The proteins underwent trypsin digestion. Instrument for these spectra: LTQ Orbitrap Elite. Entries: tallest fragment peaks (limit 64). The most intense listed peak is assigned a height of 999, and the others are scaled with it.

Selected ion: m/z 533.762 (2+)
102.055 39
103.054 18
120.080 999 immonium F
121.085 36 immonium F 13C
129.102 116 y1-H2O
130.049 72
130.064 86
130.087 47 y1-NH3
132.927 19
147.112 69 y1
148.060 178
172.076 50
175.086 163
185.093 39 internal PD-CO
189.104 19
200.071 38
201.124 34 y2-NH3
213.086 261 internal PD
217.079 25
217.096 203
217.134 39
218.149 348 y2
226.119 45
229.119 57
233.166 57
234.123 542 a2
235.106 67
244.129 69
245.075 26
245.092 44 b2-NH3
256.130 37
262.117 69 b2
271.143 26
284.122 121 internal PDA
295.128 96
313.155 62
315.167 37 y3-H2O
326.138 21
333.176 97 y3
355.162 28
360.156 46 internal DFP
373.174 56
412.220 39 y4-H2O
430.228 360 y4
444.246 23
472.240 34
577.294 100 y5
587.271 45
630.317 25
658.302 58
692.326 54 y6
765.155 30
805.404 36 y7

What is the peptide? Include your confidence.
1. NFIDFPDAK - firm, 99%